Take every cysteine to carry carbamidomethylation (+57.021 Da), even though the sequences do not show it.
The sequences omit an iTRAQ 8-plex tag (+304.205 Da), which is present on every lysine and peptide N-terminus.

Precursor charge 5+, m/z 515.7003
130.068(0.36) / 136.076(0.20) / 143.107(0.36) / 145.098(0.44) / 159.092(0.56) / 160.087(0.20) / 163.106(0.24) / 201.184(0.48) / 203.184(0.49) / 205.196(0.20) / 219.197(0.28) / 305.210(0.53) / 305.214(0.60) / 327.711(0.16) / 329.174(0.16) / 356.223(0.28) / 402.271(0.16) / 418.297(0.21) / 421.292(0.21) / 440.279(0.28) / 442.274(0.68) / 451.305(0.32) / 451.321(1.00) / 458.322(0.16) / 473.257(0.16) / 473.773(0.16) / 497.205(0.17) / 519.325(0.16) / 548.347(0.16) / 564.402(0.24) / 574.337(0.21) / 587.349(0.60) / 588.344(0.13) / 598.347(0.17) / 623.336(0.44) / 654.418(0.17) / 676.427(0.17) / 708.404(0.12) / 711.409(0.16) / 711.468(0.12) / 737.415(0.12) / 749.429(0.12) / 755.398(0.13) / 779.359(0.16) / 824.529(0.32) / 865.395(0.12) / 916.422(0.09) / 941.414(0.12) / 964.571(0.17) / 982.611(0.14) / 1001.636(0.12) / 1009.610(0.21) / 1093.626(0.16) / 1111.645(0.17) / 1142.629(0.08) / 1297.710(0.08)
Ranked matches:
#1 HLVGLWTADNVTATNLLK (high)
PTMs: only the fixed ones
Elemental formula: C103[13C]14H192N30[15N]2O32
Theoretical neutral mass: 2573.4791 Da
Share of listed intensity explained: 31%
Backbone bonds with an ion: 8 of 17
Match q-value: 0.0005
Protein match: J domain-containing protein (DNAJC13, A0ABI8A840)
Protein positions: 642-659
Species: Felis catus
Precursor neutral mass: 2573.465 Da
Residues the ladder does not order: L2-V3, W6-T7, A8-D9, N10-L16
Peak labels: y1 (451.321); b1 (442.274); Imm-W (159.092); cleaved tag (305.210); b5 (824.529); b4^2 (356.223); y2 (564.402); b3 (654.418); b7 (1111.645); b3^2 (327.711); b7-H2O (1093.626); b9 (1297.710)

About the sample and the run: Sample: Felis catus. Recorded for this sample: time: 7 days post-infection. The sample was digested using trypsin. The instrument used was TripleTOF 5600.